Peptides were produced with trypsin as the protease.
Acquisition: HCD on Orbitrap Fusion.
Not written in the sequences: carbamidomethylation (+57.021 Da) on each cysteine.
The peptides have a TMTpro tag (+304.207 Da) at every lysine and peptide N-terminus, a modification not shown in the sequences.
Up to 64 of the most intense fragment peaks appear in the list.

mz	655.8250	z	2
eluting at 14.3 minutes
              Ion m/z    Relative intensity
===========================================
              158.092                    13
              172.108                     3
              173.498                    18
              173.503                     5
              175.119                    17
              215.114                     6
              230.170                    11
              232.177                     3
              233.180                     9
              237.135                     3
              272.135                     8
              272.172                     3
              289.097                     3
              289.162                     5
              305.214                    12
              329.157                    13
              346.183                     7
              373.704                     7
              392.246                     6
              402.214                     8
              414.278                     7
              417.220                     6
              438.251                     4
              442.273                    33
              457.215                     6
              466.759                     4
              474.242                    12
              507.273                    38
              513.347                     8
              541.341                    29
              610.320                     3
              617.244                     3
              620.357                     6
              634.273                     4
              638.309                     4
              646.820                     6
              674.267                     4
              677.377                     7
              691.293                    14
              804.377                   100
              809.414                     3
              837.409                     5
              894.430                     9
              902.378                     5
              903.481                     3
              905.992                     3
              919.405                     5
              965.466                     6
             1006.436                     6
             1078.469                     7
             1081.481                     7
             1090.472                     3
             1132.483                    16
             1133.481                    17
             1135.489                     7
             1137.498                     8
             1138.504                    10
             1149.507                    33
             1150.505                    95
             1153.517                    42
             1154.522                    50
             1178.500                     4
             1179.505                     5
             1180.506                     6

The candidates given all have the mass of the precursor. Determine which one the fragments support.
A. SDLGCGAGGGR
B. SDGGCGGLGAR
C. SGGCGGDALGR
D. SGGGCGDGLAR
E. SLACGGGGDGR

A; SDLGCGAGGGR. Looking at matched b and y ions, we get 16 for A, 5 for B, 3 for C, 3 for D and 3 for E.

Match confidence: very high, 99%
Matched peaks: 804.377 (y9); 507.273 (b2); 175.119 (y1); 691.293 (y8); 158.092 (y1-17); 329.157 (y4-17); 305.214 (whole tag); 474.242 (y6); 894.430 (b6); 272.135 (y3-17); 677.377 (b4); 346.183 (y4); 417.220 (y5); 620.357 (b3); 457.215 (y6-17); 215.114 (y2-17); 392.246 (b1); 646.820 (parent-18^2); 965.466 (b7); 919.405 (y10); 902.378 (y10-17); 837.409 (b5); 289.162 (y3); 674.267 (y8-17); 634.273 (y7); 809.414 (a5); 289.097 (int. CGA); 617.244 (y7-17)